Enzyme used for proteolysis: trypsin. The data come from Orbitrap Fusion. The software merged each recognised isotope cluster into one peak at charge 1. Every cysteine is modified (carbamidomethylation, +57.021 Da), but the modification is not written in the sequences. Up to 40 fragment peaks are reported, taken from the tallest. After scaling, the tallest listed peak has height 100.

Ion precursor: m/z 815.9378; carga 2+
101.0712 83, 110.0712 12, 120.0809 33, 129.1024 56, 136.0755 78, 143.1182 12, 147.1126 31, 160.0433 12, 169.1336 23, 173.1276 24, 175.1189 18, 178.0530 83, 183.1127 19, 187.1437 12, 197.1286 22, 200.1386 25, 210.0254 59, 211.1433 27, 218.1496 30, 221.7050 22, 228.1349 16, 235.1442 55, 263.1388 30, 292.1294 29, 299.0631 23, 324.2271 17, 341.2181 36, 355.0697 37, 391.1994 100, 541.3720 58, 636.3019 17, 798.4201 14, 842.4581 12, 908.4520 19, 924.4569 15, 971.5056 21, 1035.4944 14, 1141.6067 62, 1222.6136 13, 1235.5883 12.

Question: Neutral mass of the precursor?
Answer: The expression (m/z − 1.00728) × 2 evaluates to 1629.861 Da.

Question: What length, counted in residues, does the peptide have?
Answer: A total of 15 residues.

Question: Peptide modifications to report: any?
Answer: No.

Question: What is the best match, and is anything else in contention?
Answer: VYQVGIEDGEPLIAK, very high, 99%

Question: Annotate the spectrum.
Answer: imm. Q (101.07), y1-H2O (129.10), imm. Y (136.08), y1 (147.11), y2-H2O (200.14), y2 (218.15), a2 (235.14), b2 (263.14), int. PLI (324.23), b3 (391.20), y5 (541.37), y8 (842.46), y9 (971.51), y11 (1141.61)

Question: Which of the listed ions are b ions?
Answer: b2 and b3.